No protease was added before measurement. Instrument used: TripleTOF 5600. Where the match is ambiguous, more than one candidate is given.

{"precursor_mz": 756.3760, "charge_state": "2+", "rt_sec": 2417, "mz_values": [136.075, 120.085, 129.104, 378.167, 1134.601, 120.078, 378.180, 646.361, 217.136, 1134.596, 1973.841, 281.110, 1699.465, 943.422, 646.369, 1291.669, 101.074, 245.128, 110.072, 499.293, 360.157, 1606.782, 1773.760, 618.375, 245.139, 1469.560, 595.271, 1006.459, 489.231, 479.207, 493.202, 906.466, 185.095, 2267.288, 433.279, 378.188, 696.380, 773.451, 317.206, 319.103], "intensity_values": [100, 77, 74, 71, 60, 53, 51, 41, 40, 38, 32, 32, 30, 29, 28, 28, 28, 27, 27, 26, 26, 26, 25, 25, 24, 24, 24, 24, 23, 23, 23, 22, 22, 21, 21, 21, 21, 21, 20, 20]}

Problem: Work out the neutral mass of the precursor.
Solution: (m/z − 1.00728) × 2 = 1510.737 Da.

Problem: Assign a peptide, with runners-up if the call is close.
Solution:
* AGEKLFPYLDPFD (confidence 0.99)

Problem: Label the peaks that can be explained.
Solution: a2 101.074, immonium F 120.078, immonium Y 136.075, y2 281.110, y3-H2O 360.157, y3 378.167, int PYLD 489.231, y4 493.202, b5 499.293, a6 618.375, b6 646.361, b8 906.466, b10 1134.596

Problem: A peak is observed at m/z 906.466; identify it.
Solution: The signal at m/z 906.466 corresponds to b8, namely the first 8 residues (AGEKLFPY), charge 1+.

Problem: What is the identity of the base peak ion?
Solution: The identity of the m/z 136.075 peak is immonium Y: the immonium ion of tyrosine.